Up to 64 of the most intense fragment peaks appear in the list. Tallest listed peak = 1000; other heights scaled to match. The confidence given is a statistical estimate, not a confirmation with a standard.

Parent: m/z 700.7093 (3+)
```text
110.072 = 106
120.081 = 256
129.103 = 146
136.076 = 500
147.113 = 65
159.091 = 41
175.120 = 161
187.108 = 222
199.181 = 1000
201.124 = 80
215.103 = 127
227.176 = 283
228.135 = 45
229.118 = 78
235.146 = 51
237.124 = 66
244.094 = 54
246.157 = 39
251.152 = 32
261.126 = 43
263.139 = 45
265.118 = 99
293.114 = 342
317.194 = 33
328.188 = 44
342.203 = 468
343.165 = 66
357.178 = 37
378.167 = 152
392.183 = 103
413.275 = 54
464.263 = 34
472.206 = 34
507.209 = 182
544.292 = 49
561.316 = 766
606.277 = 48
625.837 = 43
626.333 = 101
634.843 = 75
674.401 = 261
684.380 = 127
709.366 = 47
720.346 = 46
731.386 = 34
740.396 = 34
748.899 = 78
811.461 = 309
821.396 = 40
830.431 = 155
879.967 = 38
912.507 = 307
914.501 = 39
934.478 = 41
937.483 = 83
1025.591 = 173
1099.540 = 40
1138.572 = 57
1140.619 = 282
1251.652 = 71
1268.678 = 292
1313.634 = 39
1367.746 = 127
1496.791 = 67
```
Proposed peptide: LIDVYEVQDLTHLPFAAR (almost certain, 99%)
Modifications: none
Elemental formula: C97H150N24O28
Theoretical neutral mass: 2099.1051 Da
Neutral mass: 2099.106 Da
Explained peaks:
```text
110.072 = 106 [imm(H)]
120.081 = 256 [imm(F)]
129.103 = 146 [?]
136.076 = 500 [imm(Y)]
147.113 = 65 [?]
159.091 = 41 [?]
175.120 = 161 [y1]
187.108 = 222 [int. DV-CO]
199.181 = 1000 [a2]
201.124 = 80 [int. ID-CO]
215.103 = 127 [int. DV]
227.176 = 283 [b2]
228.135 = 45 [int. VQ]
229.118 = 78 [int. ID]
235.146 = 51 [int. VY-CO]
237.124 = 66 [?]
244.094 = 54 [int. QD]
246.157 = 39 [y2]
251.152 = 32 [int. HL]
261.126 = 43 [?]
263.139 = 45 [int. VY]
265.118 = 99 [int. YE-CO]
293.114 = 342 [int. YE]
317.194 = 33 [y3]
328.188 = 44 [int. IDV]
342.203 = 468 [b3]
343.165 = 66 [int. VQD]
357.178 = 37 [int. EVQ]
378.167 = 152 [int. DVY]
392.183 = 103 [int. VYE]
413.275 = 54 [?]
464.263 = 34 [y4]
472.206 = 34 [int. EVQD]
507.209 = 182 [int. DVYE]
544.292 = 49 [y5-NH3]
561.316 = 766 [y5]
606.277 = 48 [?]
625.837 = 43 [y11-H2O++]
626.333 = 101 [y11-NH3++]
634.843 = 75 [y11++]
674.401 = 261 [y6]
684.380 = 127 [y12++]
709.366 = 47 [?]
720.346 = 46 [?]
731.386 = 34 [?]
740.396 = 34 [?]
748.899 = 78 [y13++]
811.461 = 309 [y7]
821.396 = 40 [?]
830.431 = 155 [y14++]
879.967 = 38 [y15++]
912.507 = 307 [y8]
914.501 = 39 [?]
934.478 = 41 [?]
937.483 = 83 [y16++]
1025.591 = 173 [y9]
1099.540 = 40 [?]
1138.572 = 57 [?]
1140.619 = 282 [y10]
1251.652 = 71 [y11-NH3]
1268.678 = 292 [y11]
1313.634 = 39 [?]
1367.746 = 127 [y12]
1496.791 = 67 [y13]
```

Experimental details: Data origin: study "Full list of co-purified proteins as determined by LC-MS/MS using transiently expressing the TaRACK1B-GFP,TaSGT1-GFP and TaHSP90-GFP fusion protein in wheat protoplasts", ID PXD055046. Material from Triticum aestivum was analysed. Sample conditions: material: protoplasts; genotype: transient expression of TaSGT1-GFP; treatment: bait TaSGT1-GFP; time: 16 h after transfection; extract: immunoprecipitation eluate. The protein sample was treated with trypsin for digestion. The method of fragmentation was HCD.